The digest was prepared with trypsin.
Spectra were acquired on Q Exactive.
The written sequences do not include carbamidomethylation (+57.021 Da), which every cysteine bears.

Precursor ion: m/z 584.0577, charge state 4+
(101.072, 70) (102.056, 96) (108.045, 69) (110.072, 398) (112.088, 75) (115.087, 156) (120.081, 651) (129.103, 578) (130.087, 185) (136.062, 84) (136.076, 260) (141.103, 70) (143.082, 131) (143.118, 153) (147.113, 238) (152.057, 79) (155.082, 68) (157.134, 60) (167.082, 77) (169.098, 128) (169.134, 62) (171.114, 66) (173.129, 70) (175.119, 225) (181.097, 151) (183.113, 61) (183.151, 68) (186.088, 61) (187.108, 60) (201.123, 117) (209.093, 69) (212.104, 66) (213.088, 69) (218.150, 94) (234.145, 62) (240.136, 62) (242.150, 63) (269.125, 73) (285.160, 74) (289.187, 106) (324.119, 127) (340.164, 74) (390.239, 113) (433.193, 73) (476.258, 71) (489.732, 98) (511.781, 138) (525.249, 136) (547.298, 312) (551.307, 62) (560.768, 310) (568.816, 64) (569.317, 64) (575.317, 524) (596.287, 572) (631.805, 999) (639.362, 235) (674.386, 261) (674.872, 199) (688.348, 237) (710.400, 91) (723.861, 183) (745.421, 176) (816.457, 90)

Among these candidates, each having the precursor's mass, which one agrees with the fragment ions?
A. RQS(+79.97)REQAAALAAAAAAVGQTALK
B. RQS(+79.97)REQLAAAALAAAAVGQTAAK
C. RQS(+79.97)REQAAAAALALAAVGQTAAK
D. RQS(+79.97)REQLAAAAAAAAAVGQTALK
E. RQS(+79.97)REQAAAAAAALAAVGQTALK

B fits best.

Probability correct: 0.99
Fragment matches:
* 147.113 = y1
* 218.150 = y2
* 289.187 = y3
* 390.239 = y4
* 575.317 = y6
* 674.386 = y7
* 745.421 = y8
* 816.457 = y9
* 433.193 = b6++
* 489.732 = b7++
* 525.249 = b8++
* 560.768 = b9++
* 596.287 = b10++
* 631.805 = b11++
* 688.348 = b12++
* 723.861 = b13++
* 129.103 = y1-H2O
* 130.087 = y1-NH3
* 201.123 = y2-NH3
* 187.108 = y4-NH3++
* 476.258 = b8-H3PO4++
* 511.781 = b9-H3PO4++
* 547.298 = b10-H3PO4++
* 639.362 = b12-H3PO4++
* 674.872 = b13-H3PO4++
* 710.400 = b14-H3PO4++
* 115.087 = AA-CO internal
* 143.082 = AA internal
* 143.118 = AV-CO internal
* 171.114 = AV internal
* 186.088 = GQ internal
* 242.150 = QL internal
* 101.072 = Q immonium
* 102.056 = E immonium
* 112.088 = R-NH3 immonium